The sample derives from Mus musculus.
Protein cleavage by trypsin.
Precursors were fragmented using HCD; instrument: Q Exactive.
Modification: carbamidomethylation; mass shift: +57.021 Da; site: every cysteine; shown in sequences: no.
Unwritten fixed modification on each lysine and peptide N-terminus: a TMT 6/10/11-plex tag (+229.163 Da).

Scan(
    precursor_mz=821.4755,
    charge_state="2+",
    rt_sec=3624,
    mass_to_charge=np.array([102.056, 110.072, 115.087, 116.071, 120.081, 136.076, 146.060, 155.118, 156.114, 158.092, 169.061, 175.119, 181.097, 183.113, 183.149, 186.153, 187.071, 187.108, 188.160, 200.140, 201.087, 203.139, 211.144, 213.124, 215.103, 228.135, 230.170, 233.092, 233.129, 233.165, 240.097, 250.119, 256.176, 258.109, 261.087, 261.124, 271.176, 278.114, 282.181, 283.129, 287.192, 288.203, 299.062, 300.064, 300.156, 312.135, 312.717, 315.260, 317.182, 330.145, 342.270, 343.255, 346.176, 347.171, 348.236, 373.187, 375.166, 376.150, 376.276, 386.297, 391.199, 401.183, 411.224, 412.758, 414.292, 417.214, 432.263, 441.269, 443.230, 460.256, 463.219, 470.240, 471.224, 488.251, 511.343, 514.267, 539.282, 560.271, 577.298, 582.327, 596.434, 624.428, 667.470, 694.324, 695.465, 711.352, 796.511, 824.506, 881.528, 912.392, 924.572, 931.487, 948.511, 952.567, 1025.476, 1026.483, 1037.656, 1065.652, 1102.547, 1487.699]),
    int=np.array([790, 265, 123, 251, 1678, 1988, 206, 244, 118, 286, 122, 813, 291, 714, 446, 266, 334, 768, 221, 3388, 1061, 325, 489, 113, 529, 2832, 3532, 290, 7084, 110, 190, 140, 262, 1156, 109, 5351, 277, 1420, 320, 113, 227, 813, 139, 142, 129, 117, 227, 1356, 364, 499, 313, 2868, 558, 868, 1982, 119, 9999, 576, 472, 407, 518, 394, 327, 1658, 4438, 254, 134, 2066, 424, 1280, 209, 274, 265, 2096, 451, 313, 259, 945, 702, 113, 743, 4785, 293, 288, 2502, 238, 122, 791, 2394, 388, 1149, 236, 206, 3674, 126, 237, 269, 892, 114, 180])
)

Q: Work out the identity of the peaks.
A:
ion	m/z
y2+	203.139
y3+	317.182
y5+	577.298
b1+	343.255
b2+	414.292
b3+	511.343
b4+	624.428
b5+	695.465
b6+	824.506
b7+	881.528
b8+	952.567
b9+	1065.652
y3-NH3+	300.156
y4-NH3+	463.219
y5-NH3+	560.271
a1+	315.260
a2+	386.297
a4+	596.434
a5+	667.470
a6+	796.511
a8+	924.572
a9+	1037.656
AEG-H2O internal	240.097
AEG internal	258.109
APL internal	282.181
PYN internal	375.166
YNL internal	391.199
PLAE internal	411.224
LPYN internal	488.251
PLAEGA internal	539.282
E immonium	102.056
Y immonium	136.076
whole tag	230.170

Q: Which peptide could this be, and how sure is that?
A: IAPLAEGALPYNLA
Confidence in the match: confident, 99%

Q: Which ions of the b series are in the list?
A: b1, b2, b3, b4, b5, b6, b7, b8 and b9.

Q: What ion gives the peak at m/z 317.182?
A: m/z 317.182 is y3+: the last 3 residues (NLA), charge 1+.